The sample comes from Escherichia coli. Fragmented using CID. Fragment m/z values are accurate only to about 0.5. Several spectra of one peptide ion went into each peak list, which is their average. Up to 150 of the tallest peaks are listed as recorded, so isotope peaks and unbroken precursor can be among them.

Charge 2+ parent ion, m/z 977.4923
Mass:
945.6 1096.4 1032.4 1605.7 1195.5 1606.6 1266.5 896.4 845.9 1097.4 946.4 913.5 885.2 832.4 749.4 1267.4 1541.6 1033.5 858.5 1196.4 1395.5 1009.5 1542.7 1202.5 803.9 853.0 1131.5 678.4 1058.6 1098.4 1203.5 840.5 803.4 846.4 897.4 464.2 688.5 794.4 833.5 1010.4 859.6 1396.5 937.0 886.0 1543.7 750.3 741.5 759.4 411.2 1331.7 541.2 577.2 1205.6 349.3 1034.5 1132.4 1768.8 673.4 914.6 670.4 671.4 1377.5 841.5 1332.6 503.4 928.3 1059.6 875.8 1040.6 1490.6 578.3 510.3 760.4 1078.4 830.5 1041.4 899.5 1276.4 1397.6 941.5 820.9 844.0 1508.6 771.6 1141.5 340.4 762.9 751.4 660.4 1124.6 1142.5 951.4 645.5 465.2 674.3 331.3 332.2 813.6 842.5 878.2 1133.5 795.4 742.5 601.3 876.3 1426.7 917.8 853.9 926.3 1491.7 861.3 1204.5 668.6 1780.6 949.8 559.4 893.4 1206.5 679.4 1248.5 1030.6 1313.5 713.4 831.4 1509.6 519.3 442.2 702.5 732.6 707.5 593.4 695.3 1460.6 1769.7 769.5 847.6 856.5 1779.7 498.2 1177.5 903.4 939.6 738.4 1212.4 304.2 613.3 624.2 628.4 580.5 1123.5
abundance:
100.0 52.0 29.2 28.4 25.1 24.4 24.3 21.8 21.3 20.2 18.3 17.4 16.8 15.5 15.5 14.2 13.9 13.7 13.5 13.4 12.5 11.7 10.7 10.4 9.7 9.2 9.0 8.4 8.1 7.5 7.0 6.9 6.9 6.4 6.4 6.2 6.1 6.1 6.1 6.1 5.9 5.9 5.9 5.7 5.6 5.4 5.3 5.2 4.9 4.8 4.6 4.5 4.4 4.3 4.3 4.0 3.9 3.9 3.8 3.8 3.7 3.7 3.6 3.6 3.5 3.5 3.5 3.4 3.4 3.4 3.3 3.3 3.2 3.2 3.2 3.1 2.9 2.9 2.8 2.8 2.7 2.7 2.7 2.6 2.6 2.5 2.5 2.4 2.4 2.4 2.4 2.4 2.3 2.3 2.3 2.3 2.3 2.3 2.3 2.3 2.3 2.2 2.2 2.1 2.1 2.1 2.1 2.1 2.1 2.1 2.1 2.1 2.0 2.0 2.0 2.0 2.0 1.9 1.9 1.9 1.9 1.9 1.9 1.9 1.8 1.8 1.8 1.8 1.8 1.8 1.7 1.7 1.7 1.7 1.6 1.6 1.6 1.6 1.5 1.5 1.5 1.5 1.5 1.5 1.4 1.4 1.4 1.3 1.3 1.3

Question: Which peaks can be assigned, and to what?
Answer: y3 +C[Carbamidomethyl]ER = 464.2 | y4 +I = 577.2 | y5 +T = 678.4 | y6 +A = 749.4 | y7 +M[Oxidation] = 896.4 | y8 +I = 1009.5 | y9 +S = 1096.4 | y10 +V = 1195.5 | y11 +A = 1266.5 | y12 +E = 1395.5 | y13 +L = 1508.6 | y14 +P = 1605.7 | y14^2+ = 803.9 | y15 +Y = 1768.8 | y15^2+ = 885.2 | b3 +GKY = 349.3 | b6 +PLE = 688.5 | b7 +A = 759.4 | b8 +V = 858.5 | b9 +S = 945.6 | b10 +I = 1058.6 | b11 +M[Oxidation] = 1205.6 | y9-H2O = 1078.4 | b5-H2O = 541.2 | b6-H2O = 670.4 | b7-H2O = 741.5 | b8-H2O = 840.5 | b10-H2O = 1040.6 | y3 isotope = 465.2 | y5 isotope = 679.4 | y6 isotope = 750.3 | b7 isotope = 760.4 | b8 isotope = 859.6 | y7 isotope = 897.4 | b9 isotope = 946.4 | y8 isotope = 1010.4 | b10 isotope = 1059.6 | y9 isotope = 1097.4 | y10 isotope = 1196.4 | b11 isotope = 1206.5 | y11 isotope = 1267.4 | y12 isotope = 1396.5 | y13 isotope = 1509.6 | y14 isotope = 1606.6 | y15 isotope = 1769.7

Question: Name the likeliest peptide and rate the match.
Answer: GKYPLEAVSIM[Oxidation]ATIC[Carbamidomethyl]ER
Reliability: 0.99

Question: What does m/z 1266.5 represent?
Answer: The peak at m/z 1266.5 is y11: the last 11 residues (AVSIMATICER), charge 1+.